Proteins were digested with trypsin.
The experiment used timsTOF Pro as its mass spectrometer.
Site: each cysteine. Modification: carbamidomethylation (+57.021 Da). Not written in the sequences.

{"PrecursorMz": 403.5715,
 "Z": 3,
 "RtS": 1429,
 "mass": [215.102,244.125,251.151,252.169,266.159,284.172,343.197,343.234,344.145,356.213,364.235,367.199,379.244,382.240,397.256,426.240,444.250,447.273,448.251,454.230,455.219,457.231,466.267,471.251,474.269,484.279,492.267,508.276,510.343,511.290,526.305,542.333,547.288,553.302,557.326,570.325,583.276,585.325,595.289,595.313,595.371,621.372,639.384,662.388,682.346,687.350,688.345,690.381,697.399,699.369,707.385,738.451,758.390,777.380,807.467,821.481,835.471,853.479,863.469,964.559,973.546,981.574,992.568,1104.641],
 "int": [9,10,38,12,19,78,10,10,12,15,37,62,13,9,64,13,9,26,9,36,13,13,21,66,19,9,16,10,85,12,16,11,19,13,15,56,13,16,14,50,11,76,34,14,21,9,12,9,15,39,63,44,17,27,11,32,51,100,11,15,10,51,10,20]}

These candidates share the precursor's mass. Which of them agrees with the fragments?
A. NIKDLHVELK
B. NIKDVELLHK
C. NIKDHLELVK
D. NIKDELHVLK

B

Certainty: very strong, 99%
Annotation:
215.10  internal-DV
251.15  internal-LH
266.16  y(2)-H2O
284.17  y(2)
343.20  internal-KDV
344.15  internal-DVE
364.24  internal-LLH
379.24  y(3)-H2O
397.26  y(3)
454.23  b(4)-NH3
457.23  internal-DVEL
510.34  y(4)
542.33  a(5)
553.30  b(5)-NH3
570.33  b(5)
621.37  y(5)-H2O
639.38  y(5)
682.35  b(6)-NH3
699.37  b(6)
738.45  y(6)
835.47  y(7)-H2O
853.48  y(7)
981.57  y(8)